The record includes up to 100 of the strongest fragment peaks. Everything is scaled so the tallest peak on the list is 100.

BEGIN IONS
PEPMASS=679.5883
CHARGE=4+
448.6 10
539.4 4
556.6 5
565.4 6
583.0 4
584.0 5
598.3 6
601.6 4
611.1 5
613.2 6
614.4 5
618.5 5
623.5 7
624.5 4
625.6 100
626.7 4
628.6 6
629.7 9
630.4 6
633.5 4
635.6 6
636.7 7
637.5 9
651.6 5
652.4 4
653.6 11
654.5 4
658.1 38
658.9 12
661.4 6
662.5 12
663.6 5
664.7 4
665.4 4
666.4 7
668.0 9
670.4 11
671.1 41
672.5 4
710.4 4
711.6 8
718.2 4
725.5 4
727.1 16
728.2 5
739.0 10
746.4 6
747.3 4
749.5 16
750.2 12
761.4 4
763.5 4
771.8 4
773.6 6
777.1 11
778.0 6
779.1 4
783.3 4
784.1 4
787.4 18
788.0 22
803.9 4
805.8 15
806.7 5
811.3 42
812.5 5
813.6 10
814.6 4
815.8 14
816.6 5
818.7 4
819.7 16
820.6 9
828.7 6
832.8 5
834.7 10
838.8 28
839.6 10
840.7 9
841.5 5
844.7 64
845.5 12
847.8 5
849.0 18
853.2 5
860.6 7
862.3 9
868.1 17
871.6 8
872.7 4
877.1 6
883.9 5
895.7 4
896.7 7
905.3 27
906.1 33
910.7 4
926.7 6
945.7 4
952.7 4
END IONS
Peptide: SPSDDYFHQSVLDITDGIHTIGGIK, probability 99%
Modified residues: none | Molecular formula: C120H183N31O41 | Monoisotopic mass: 2714.3188 Da | Precursor mass error: +2.0 ppm | Precursor neutral mass: 2714.324 Da | Order not shown by the fragments: S1-D5, Y6-V11, D13-I18, H19-K25
Interpreted peaks:
y7: 725.5
y13 2+: 670.4
y14 2+: 727.1
y20 3+: 739.0
y23 3+ or b15-H2O 2+: 844.7

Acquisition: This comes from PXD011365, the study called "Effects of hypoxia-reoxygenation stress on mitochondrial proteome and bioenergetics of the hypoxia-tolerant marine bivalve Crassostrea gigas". This sample is of Magallana gigas origin. The sample: material: gill mitochondria; extract: phosphoprotein-enriched mitochondrial proteins. Digestion protease: trypsin. Fragment masses are of low resolution, good to about 0.5 m/z.